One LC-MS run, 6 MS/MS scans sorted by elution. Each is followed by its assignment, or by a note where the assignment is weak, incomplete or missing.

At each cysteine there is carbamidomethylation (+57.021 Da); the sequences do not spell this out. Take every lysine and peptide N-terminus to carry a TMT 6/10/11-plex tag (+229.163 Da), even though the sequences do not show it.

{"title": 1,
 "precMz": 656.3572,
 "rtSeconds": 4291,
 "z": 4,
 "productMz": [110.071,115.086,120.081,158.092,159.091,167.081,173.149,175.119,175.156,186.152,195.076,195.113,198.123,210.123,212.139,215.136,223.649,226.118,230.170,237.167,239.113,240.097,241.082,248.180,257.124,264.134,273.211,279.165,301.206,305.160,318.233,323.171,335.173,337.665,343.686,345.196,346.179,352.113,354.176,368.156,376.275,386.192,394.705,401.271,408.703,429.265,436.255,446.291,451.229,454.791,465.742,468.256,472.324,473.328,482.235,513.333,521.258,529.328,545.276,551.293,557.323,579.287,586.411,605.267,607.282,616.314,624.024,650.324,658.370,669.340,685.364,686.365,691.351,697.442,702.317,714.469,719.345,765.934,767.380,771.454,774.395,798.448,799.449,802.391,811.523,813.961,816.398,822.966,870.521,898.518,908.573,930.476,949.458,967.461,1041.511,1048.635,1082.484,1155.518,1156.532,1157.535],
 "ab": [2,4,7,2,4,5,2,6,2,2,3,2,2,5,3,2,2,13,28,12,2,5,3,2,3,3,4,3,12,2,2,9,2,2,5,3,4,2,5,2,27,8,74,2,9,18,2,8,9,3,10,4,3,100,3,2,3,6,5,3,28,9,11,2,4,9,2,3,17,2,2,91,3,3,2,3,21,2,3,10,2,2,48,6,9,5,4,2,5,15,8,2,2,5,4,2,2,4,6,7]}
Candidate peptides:
* AQQELVPPQQQAS[Phospho]PPQLPK, very strong
Molecular formula: C108[13C]8H191N28[15N]2O36P
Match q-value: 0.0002
From protein: Protein transport protein Sec16A (SEC16A, O15027)
Neutral mass: 2621.400 Da
Marked peaks:
mz,ion
473.328,y2
686.365,b4
799.449,b5
230.170,cleaved tag
557.323,b3
376.275,y1
429.265,b2
658.370,a4
898.518,b6
226.118,PQ internal
301.206,b1
237.167,y2^2
586.411,y3
771.454,a5
579.287,PPQQQ internal
811.523,y5
323.171,PPQ internal
451.229,PPQQ internal
908.573,y6
529.328,a3
813.961,y13-98^2
870.521,a6
354.176,PQQ internal
273.211,a1
714.469,y4
697.442,y4-17
454.791,y6^2
257.124,QQ internal
482.235,PQQQ internal
650.324,PPQQQA internal
195.113,PP internal
401.271,a2
1048.635,y8-98
669.340,b4-17
436.255,PPQL internal
198.123,PQ-28 internal

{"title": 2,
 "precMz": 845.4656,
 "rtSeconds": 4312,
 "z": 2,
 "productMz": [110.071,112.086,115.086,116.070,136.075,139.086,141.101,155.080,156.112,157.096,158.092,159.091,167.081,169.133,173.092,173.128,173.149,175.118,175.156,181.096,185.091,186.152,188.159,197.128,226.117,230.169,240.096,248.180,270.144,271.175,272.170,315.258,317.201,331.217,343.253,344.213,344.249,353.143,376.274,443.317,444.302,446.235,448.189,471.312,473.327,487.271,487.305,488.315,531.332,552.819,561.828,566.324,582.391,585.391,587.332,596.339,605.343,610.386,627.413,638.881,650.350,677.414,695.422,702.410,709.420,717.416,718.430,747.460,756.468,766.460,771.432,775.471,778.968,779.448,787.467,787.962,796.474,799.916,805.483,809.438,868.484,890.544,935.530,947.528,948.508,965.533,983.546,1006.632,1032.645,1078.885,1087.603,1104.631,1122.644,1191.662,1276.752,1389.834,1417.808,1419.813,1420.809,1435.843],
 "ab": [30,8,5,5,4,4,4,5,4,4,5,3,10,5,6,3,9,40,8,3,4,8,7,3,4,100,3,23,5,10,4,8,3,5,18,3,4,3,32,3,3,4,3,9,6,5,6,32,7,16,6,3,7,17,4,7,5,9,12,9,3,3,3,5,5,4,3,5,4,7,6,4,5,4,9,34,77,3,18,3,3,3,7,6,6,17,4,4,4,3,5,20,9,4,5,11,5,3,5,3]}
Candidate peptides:
* LQRPPS[Phospho]VDSIIR, very strong
Molecular formula: C68[13C]4H126N20[15N]O23P
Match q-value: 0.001
From protein: Centrosome and spindle pole-associated protein 1 (CSPP1, Q1MSJ5)
Neutral mass: 1688.917 Da
Marked peaks:
mz,ion
230.169,cleaved tag
796.474,prec-98^2
175.118,y1
488.315,y4
1104.631,b8-98
343.253,b1
965.533,y9-98
552.819,b8-98^2
627.413,b3
271.175,y2-17
610.386,b3-17
471.312,b2
315.258,a1
112.086,imm. R-17
596.339,b9-98^2
771.432,y7-98
702.410,y6
709.420,b11-98^2
158.092,y1-17
1191.662,b9-98
868.484,y8-98
890.544,b6-98
443.317,a2

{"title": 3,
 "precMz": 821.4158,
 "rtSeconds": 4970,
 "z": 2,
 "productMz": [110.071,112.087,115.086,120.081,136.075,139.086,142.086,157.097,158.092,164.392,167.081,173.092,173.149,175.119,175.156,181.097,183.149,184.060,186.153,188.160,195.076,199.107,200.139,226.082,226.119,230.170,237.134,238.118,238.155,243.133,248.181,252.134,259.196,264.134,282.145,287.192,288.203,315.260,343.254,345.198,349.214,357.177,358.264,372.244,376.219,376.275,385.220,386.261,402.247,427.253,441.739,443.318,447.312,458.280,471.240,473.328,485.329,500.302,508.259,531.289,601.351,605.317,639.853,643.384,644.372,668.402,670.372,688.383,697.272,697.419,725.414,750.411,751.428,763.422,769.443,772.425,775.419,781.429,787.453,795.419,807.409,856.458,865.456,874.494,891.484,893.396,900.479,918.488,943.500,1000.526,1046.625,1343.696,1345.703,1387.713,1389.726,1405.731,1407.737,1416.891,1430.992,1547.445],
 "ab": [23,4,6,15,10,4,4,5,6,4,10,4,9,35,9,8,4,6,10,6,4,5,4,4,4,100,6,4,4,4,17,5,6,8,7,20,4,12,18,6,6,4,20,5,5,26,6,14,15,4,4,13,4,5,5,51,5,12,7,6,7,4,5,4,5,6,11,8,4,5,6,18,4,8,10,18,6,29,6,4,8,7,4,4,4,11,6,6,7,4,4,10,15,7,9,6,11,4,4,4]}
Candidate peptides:
* GVNTS[Phospho]VMLENLR, very strong
Molecular formula: C63[13C]4H118N18[15N]O24PS
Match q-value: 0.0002
From protein: Sperm-associated antigen 5 (SPAG5, Q96R06)
Neutral mass: 1640.817 Da
Marked peaks:
mz,ion
230.170,cleaved tag
175.119,y1
287.192,b1
358.264,a2
772.425,prec-98^2
402.247,y3
386.261,b2
500.302,b3
670.372,b5-98
769.443,b6-98
601.351,b4
943.500,y8-98
385.220,y3-17
531.289,y4
158.092,y1-17
900.479,b7-98
775.419,y6
259.196,a1
644.372,y5
112.087,imm. R-17
288.203,y2
357.177,LEN internal

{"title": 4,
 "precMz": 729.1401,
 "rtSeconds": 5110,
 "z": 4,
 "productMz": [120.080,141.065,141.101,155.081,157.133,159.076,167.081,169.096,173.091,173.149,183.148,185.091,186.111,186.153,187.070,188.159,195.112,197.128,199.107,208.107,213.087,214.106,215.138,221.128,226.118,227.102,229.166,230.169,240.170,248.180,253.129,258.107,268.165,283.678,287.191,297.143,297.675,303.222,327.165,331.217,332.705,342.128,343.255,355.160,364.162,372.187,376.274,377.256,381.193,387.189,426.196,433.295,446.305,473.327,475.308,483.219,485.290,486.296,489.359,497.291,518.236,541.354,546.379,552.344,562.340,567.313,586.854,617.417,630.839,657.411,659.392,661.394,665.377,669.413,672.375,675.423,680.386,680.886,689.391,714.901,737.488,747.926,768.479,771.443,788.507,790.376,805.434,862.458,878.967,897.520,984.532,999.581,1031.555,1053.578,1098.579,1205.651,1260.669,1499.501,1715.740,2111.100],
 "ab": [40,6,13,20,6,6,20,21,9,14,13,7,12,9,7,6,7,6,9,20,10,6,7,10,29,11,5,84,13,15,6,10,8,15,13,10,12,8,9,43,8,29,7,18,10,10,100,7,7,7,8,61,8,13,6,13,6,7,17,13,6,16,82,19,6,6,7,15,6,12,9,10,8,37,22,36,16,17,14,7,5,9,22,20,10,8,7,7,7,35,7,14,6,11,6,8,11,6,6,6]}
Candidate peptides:
* TPIQVESS[Phospho]PQPGLPAGEQLEGLK, moderate
* TPIQVES[Phospho]SPQPGLPAGEQLEGLK, very weak
Localization is not certain.
From protein: Cell division cycle-associated protein 3 (CDCA3, Q99618)
Neutral mass: 2912.531 Da
Marked peaks (top candidate):
mz,ion
376.274,y1
230.169,cleaved tag
546.379,y3
331.217,b1
669.413,b4
675.423,y4
897.520,b6
226.118,PAG internal
768.479,b5
355.160,PAGE internal
489.359,y2
541.354,b3
483.219,PAGEQ internal
657.411,y4-18
1053.578,b8-98
258.107,AGE internal
788.507,y5
303.222,a1
268.165,PGL internal
567.313,PIQVE internal

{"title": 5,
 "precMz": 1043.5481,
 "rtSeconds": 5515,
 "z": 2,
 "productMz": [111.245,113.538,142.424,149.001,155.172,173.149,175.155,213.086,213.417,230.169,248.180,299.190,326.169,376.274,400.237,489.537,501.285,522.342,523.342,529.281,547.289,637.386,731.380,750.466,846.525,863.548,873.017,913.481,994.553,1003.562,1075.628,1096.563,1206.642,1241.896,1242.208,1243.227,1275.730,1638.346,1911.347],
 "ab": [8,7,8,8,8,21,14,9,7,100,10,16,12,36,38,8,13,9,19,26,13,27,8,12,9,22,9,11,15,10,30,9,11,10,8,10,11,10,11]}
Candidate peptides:
* STEPSVT[Phospho]PDLLNFK, moderate
* STEPS[Phospho]VTPDLLNFK, very weak
* S[Phospho]TEPSVTPDLLNFK, very weak
Localization is not certain.
From protein: Myosin phosphatase Rho-interacting protein (MPRIP, Q6WCQ1)
Neutral mass: 2085.082 Da
Marked peaks (top candidate):
mz,ion
230.169,cleaved tag
400.237,b2-18
376.274,y1
1075.628,y7
637.386,y3
529.281,b3-18
863.548,y5
523.342,y2
994.553,prec-98^2
547.289,b3
750.466,y4
326.169,PDL internal
913.481,b7-98
213.086,PD internal
846.525,y5-17
731.380,b5

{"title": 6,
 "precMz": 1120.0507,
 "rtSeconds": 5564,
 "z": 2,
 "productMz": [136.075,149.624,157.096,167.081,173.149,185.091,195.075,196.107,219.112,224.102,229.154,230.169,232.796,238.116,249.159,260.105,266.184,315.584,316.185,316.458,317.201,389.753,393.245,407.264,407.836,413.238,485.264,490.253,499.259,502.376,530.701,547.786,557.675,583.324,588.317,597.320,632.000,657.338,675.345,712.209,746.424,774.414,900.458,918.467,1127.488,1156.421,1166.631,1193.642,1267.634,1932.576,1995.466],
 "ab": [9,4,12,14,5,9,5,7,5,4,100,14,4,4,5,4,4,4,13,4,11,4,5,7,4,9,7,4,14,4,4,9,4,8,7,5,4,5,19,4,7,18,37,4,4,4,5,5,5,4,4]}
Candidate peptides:
* SPSSSVGS[Phospho]PPVLYMQPSPL, very strong
Molecular formula: C94[13C]4H157N21[15N]O33PS
From protein: RNA polymerase I-specific transcription initiation factor RRN3 (RRN3, Q9NYV6)
Neutral mass: 2238.087 Da
Marked peaks:
mz,ion
229.154,y2
900.458,b8-98
675.345,b5
774.414,b6
230.169,cleaved tag
167.081,PS-18 internal
316.185,y3
157.096,VG internal
317.201,b1
413.238,y4
136.075,imm. Y
185.091,PS internal
746.424,a6
588.317,b4
407.264,PPVL internal
657.338,b5-18
1193.642,b11-98
260.105,MQ internal

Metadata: Source species: Homo sapiens. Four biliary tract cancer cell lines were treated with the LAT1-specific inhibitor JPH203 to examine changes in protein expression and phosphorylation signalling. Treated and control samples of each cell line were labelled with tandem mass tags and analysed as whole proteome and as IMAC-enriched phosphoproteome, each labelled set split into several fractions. The sample: strain: HuCCT1; material: biliary tract cancer cells; extract: IMAC phosphopeptide enrichment. Digestion of the proteins employed trypsin. For these measurements the instrument was Q Exactive.